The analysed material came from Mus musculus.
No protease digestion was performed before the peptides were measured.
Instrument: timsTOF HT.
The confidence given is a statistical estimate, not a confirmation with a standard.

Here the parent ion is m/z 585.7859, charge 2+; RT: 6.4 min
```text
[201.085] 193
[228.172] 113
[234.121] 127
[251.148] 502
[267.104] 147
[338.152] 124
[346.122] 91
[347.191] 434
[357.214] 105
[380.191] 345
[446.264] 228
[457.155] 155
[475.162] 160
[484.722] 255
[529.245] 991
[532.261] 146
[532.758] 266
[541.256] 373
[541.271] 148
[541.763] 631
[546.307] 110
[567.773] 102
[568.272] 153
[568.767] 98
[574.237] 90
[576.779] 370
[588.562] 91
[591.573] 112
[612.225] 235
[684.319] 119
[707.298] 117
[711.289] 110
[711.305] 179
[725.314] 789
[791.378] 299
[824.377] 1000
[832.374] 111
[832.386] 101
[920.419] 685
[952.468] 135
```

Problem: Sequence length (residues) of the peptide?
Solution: Its length is 10 residues.

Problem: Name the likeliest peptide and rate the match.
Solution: LHETEDVKEA (high)

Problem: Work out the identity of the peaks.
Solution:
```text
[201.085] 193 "y2-H2O"
[228.172] 113 "int. VK"
[234.121] 127 "?"
[251.148] 502 "b2"
[267.104] 147 "?"
[338.152] 124 "?"
[346.122] 91 "int. TED"
[347.191] 434 "y3"
[357.214] 105 "int. VKE"
[380.191] 345 "b3"
[446.264] 228 "y4"
[457.155] 155 "?"
[475.162] 160 "?"
[484.722] 255 "?"
[529.245] 991 "y9^2"
[532.261] 146 "b9-H2O^2"
[532.758] 266 "b9-NH3^2"
[541.256] 373 "b9^2"
[541.271] 148 "?"
[541.763] 631 "?"
[546.307] 110 "?"
[567.773] 102 "?"
[568.272] 153 "?"
[568.767] 98 "?"
[574.237] 90 "?"
[576.779] 370 "precursor-H2O^2"
[588.562] 91 "?"
[591.573] 112 "?"
[612.225] 235 "?"
[684.319] 119 "?"
[707.298] 117 "b6-H2O"
[711.289] 110 "?"
[711.305] 179 "?"
[725.314] 789 "b6"
[791.378] 299 "y7"
[824.377] 1000 "b7"
[832.374] 111 "?"
[832.386] 101 "?"
[920.419] 685 "y8"
[952.468] 135 "b8"
```

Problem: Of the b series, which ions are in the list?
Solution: b2, b3, b6, b7, b8 and b9.